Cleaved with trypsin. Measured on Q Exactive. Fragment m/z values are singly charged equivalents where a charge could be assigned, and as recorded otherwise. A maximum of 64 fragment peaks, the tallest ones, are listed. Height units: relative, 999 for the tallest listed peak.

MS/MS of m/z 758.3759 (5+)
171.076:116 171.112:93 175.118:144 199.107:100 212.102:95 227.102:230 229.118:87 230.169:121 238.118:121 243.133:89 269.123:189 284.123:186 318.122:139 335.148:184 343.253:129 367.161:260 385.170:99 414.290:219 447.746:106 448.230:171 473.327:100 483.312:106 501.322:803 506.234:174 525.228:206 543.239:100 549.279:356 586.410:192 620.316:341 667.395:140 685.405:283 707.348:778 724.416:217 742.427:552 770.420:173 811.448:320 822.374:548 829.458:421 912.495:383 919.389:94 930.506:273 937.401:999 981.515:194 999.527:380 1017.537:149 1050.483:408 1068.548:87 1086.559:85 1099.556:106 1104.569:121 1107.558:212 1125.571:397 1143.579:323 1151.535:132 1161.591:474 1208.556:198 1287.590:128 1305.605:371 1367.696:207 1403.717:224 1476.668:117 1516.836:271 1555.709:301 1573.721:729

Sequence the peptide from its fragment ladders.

The precursor's neutral mass is 3786.843 Da, given m/z 758.3759 and charge 5+.

y series, read from the C-terminus, beginning at water plus a proton (19.018):
y1 175.118: +156.100 = R
y2 335.148: +160.030 = C(+57.02)
y3 448.230: +113.082 = L/I
y4 549.279: +101.049 = T
y5 620.316: +71.037 = A
y6 707.348: +87.032 = S
y7 822.374: +115.026 = D
y8 937.401: +115.027 = D
y9 1050.483: +113.082 = L/I
y10 1151.535: +101.052 = T
y11 1208.556: +57.021 = G
y12 1305.605: +97.049 = P
y? 1476.668: +171.063 = a mass that would fit G + N
y? 1573.721: +97.053 = P
Subtracting the last y ion from MH+: 2214.13 = a gap of unknown composition

b series | from N-terminus | start H+ (1.007):
b1 343.253: +342.246 = L/I with the terminal +229.16
b2 414.290: +71.037 = A
b3 501.322: +87.032 = S
b5 685.405: +184.083 = a mass that would fit P + S
b6 742.427: +57.022 = G
b7 829.458: +87.031 = S
b8 930.506: +101.048 = T
b9 1017.537: +87.031 = S
b10 1104.569: +87.032 = S
b11 1161.591: +57.022 = G
b13 1403.717: +242.126 = a mass that would fit E + L/I

b 1403.717 plus y 1573.721 differs from the neutral mass plus two protons by 811.42 = a gap of unknown composition

Result: [+229.1629]-LAS{184.083}GSTSSG{242.126}{811.42}P{171.063}PGTLDDSATLC[+57.0215]R, incomplete where a mass is shown. Read L as L or I.

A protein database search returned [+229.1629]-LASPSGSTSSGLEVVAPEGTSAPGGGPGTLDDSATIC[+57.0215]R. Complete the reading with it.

PS weighs 184.085, for the gap of 184.083.
LE weighs 242.127, for the gap of 242.126.
VVAPEGTSA weighs 811.408, for the gap of 811.42.
GGG weighs 171.064, for the gap of 171.063.
The whole peptide comes to 3786.842 Da, against 3786.843 measured.

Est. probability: 0.99
Fragment assignments: y8 (937.40), b3 (501.32), y6 (707.35), y16 (1573.72), b6 (742.43), y7 (822.37), b11 (1161.59), b7 (829.46), y9 (1050.48), b8-H2O (912.50), b9-H2O (999.53), y12 (1305.61), y4 (549.28), y5 (620.32), b11-H2O (1143.58), b7-H2O (811.45), y16-H2O (1555.71), b5 (685.41), b8 (930.51), int PE (227.10), b13 (1403.72), b2 (414.29), b6-H2O (724.42), y11 (1208.56), int PGGG (269.12), int PEG (284.12), y2 (335.15), y3 (448.23), b9 (1017.54), y1 (175.12), b5-H2O (667.40), y2-NH3 (318.12), y10 (1151.54), b1 (343.25), y12-H2O (1287.59), intact tag (230.17), b10 (1104.57), y15 (1476.67), b3-H2O (483.31), int PE-CO (199.11), a3 (473.33), int PEGTSA (543.24), int PEGT (385.17), int PGG (212.10), y8-H2O (919.39), int GL (171.11), int LE (243.13), int EV (229.12), b10-H2O (1086.56)